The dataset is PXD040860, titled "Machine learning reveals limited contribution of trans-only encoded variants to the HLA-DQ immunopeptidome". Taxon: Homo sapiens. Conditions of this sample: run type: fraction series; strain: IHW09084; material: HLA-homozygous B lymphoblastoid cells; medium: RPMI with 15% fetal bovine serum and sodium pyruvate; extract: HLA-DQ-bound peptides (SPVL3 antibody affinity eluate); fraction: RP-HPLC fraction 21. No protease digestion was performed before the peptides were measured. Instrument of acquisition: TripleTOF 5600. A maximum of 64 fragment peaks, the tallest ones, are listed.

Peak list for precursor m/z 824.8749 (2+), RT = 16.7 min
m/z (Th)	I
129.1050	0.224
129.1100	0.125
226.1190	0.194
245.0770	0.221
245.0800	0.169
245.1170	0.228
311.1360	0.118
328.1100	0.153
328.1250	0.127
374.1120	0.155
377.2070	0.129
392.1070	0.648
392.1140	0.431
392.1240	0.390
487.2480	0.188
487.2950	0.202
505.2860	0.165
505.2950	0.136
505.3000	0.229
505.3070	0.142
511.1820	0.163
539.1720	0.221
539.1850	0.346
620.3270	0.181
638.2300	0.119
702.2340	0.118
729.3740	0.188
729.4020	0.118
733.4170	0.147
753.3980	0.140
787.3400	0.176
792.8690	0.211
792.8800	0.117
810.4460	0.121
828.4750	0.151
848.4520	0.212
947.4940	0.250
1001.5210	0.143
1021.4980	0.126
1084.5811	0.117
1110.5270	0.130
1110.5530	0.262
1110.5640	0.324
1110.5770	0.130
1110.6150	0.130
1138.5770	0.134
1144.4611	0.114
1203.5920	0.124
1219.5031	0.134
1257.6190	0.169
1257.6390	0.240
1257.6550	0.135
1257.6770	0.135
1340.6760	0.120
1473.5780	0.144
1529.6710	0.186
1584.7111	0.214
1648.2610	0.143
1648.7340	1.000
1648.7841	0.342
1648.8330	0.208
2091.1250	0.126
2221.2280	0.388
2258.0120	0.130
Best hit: DEM(ox)FYVDLDKKET
Est. probability: 99%
Modified residues: oxidation on M3
Molecular formula: C72H109N15O27S
Calculated monoisotopic mass: 1647.7338 Da
Mass error: +0.9 ppm
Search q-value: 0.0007
Source protein: HLA class II histocompatibility antigen, DP alpha 1 chain (HLA-DPA1, P20036)
Observed mass: 1647.735 Da
Order not fixed by the main ion series: D1-E2, K11-E12
Ion assignments: 377.2070: y_3; 505.3000: y_4; 620.3270: y_5; 733.4170: y_6; 848.4520: y_7; 947.4940: y_8; 1110.5640: y_9; 1257.6390: y_10; 245.0770: b_2; 392.1140: b_3; 539.1850: b_4; 702.2340: b_5; 1144.4611: b_9; 1529.6710: b_12; 487.2950: y_4-H2O; 1340.6760: y_11-CH4SO; 792.8800: parent-CH4SO++